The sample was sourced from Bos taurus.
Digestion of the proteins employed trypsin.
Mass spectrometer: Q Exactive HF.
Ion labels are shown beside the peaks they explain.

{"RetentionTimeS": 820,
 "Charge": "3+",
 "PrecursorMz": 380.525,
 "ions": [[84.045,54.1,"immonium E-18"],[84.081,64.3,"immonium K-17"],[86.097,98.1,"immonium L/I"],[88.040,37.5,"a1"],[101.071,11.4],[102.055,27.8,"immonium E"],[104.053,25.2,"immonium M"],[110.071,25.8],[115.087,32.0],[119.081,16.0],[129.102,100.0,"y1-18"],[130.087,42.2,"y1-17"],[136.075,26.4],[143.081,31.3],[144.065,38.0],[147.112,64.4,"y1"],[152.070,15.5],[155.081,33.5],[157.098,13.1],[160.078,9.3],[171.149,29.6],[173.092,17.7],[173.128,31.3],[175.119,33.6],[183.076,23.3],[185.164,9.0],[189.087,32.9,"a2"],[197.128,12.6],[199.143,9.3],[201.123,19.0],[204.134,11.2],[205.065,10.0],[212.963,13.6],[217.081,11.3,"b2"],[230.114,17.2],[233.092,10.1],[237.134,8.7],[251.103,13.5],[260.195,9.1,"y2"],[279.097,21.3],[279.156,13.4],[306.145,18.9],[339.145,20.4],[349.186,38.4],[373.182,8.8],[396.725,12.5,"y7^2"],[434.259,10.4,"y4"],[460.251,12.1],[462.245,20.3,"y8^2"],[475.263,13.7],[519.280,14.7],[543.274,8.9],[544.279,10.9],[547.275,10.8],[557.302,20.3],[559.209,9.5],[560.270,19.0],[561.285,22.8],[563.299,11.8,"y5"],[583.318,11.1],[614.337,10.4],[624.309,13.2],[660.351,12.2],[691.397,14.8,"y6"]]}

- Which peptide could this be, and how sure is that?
  DTMTKESSIK [99%]

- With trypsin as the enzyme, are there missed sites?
  1 in total, after K5.

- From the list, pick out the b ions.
  b2.

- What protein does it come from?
  Zeta-crystallin (CRYZ, O97764), residues 258 to 267.

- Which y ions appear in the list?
  y1, y2, y4, y5, y6, y7 and y8.